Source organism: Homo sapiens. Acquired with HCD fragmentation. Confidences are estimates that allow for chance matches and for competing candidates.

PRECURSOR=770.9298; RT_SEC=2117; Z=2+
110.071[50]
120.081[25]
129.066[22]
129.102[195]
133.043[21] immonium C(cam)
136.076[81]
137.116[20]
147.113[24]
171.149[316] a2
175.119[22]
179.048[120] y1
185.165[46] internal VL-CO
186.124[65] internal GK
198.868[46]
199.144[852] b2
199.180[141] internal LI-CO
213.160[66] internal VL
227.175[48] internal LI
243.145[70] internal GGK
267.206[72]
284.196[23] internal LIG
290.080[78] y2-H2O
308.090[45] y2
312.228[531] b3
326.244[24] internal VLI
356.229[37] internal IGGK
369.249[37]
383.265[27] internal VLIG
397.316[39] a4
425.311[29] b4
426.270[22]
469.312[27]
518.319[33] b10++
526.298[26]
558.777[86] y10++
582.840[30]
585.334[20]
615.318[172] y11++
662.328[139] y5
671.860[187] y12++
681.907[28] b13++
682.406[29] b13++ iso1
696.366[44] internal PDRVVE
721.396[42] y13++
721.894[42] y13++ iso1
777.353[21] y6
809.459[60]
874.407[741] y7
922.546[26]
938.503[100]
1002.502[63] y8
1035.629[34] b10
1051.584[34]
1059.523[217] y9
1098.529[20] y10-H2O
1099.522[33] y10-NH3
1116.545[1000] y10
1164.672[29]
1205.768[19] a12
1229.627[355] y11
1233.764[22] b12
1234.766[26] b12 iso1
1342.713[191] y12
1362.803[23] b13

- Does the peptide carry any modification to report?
  Yes, it bears carbamidomethylation on C14.

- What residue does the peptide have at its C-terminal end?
  The residue is cysteine (C).

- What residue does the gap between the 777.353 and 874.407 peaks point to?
  The two peaks differ by 97.054; this matches proline (P), residue mass 97.053.

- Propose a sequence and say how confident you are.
  VVLIGGKPDRVVEC[+57.0215], very high, 99%

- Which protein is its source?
  Heterogeneous nuclear ribonucleoprotein K (HNRNPK, P61978), residues 192 to 205.

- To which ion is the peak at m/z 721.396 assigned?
  m/z 721.396, ion y13++, the last 13 residues (VLIGGKPDRVVEC), charge 2+.